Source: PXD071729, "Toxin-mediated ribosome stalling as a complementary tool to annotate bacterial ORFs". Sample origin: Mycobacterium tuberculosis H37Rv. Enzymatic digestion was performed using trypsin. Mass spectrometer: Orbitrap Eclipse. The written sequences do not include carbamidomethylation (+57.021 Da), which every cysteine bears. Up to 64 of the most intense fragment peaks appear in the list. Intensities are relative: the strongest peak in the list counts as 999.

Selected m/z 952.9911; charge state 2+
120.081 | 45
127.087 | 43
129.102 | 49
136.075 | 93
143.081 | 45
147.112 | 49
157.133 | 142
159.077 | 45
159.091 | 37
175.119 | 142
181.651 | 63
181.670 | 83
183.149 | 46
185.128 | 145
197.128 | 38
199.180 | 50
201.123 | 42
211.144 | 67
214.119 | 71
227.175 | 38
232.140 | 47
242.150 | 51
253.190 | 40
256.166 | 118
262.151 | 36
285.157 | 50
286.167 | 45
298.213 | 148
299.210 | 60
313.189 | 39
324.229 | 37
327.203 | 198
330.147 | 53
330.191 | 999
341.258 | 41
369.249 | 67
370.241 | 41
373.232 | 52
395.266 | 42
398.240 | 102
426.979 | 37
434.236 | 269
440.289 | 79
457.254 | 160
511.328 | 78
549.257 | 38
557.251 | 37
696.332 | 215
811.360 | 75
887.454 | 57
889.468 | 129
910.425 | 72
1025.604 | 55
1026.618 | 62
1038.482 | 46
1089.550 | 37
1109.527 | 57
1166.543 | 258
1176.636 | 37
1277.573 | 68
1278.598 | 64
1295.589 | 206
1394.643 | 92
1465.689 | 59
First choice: AILAAAVEGAQVDFDTASR [99%]
PTMs: none | Formula: C82H133N23O29 | Calculated mass: 1903.9640 Da | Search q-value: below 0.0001 | Taxon: Mycobacterium tuberculosis | Order not fixed by the main ion series: A1-I2, T16-A17
Ions assigned:
175.119 y1
262.151 y2
434.236 y4
549.257 y5
696.332 y6
811.360 y7
910.425 y8
1038.482 y9
1109.527 y10
1166.543 y11
1295.589 y12
1394.643 y13
1465.689 y14
185.128 b2
298.213 b3
369.249 b4
440.289 b5
511.328 b6
1277.573 y12-H2O
157.133 a2
341.258 a4
214.119 int(AAA)
242.150 int(AAV)
256.166 int(LAA)
313.189 int(AAAV)
327.203 int(LAAA)
120.081 Imm-F